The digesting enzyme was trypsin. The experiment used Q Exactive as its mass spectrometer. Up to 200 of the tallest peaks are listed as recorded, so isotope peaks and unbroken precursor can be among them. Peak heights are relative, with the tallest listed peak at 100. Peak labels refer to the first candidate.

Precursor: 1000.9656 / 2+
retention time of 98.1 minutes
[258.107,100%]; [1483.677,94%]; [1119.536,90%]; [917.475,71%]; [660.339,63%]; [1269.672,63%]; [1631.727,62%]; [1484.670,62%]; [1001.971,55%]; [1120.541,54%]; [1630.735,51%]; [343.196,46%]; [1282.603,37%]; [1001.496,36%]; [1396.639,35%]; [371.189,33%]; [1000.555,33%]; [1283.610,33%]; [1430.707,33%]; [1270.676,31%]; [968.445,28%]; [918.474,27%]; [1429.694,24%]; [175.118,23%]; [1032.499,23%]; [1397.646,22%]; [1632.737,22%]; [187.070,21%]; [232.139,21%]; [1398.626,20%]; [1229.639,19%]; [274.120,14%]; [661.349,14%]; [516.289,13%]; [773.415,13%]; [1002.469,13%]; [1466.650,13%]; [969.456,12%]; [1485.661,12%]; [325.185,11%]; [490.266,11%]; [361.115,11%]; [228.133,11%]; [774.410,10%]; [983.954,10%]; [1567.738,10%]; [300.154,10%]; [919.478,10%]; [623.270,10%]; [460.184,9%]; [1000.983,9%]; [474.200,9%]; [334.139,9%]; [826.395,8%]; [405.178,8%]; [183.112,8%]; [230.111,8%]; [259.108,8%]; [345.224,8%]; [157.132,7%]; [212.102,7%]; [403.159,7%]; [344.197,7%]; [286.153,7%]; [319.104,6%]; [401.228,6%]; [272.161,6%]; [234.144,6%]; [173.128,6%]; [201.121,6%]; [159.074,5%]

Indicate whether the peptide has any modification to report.
No, there is none to report.

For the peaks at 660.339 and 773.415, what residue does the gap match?
That is a gap of 113.076, so it matches leucine or isoleucine (L/I) (residue mass 113.084).

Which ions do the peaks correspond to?
| m/z | ion |
|---|---|
| 175.118 | y1+ |
| 232.139 | y2+ |
| 345.224 | y3+ |
| 516.289 | y5+ |
| 660.339 | y7+ |
| 773.415 | y8+ |
| 917.475 | y10+ |
| 1032.499 | y11+ |
| 1119.536 | y12+ |
| 1282.603 | y13+ |
| 1396.639 | y14+ |
| 1483.677 | y15+ |
| 1630.735 | y16+ |
| 187.070 | b2+ |
| 258.107 | b3+ |
| 371.189 | b4+ |
| 1398.626 | b14+ |
| 1466.650 | y15-NH3+ |
| 159.074 | a2+ |
| 230.111 | a3+ |
| 343.196 | a4+ |
| 173.128 | int(SL-CO) |
| 183.112 | int(SL-H2O) |
| 201.121 | int(SL) |
| 228.133 | int(NL) |
| 300.154 | int(DAI) |
| 259.108 | b3+ 13C |
| 344.197 | a4+ 13C |
| 661.349 | y7+ 13C |
| 918.474 | y10+ 13C |
| 919.478 | y10+ 13C2 |
| 1120.541 | y12+ 13C |
| 1283.610 | y13+ 13C |
| 1397.646 | y14+ 13C |
| 1484.670 | y15+ 13C |
| 1485.661 | y15+ 13C2 |
| 1631.727 | y16+ 13C |
| 1632.737 | y16+ 13C2 |

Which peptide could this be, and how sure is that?
1. ADAIFSNYSDGSLGSGNLGR, probability 0.99

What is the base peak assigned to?
Assignment for m/z 258.107: b3+, i.e. the first 3 residues (ADA), charge 1+.

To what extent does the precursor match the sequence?
The error is -3.4 ppm, given a calculated m/z of 1000.9691.